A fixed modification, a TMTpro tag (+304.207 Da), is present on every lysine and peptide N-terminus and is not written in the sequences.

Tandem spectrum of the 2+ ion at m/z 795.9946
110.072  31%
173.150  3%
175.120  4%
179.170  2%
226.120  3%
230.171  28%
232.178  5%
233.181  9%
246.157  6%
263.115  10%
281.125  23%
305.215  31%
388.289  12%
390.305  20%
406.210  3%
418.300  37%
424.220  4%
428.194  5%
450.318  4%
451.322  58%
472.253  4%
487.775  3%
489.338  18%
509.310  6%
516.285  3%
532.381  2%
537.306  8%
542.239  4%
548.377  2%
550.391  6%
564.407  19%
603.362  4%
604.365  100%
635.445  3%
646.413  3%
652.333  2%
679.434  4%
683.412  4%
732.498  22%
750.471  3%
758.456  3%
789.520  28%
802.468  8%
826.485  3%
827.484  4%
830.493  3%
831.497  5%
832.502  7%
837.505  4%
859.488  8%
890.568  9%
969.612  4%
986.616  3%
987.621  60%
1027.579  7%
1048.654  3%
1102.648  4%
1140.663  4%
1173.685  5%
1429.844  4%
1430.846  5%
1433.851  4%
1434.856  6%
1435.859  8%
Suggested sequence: LADPTGPALK, 0.99
Modified residues: only the fixed ones | Calculated monoisotopic mass: 1589.9638 Da | Error: +6.8 ppm | Cleavages seen: 9 of 9 | Taxon: Mus musculus | Observed mass: 1589.975 Da | Residues the ladder does not order: none
Marked peaks:
  604.37 b3
  987.62 y7
  451.32 y1
  418.30 b1
  305.22 intact tag
  789.52 y5
  732.50 y4
  390.31 a1
  564.41 y2
  489.34 b2
  890.57 y6
  802.47 b5
  859.49 b6
  537.31 internal-PTGPAL
  1027.58 b8
  831.50 a6
  1173.69 y9
  424.22 internal-PTGPA
  969.61 y7-H2O
  683.41 b4-H2O
  1140.66 b9
  1102.65 y8
  635.45 y3
  226.12 internal-GPA

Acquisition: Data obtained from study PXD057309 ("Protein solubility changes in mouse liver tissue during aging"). Species sampled: Mus musculus. Sample details: run type: fraction series; material: liver; fraction: 48. Cleavage enzyme: trypsin. Acquired on Orbitrap Exploris 480 with HCD.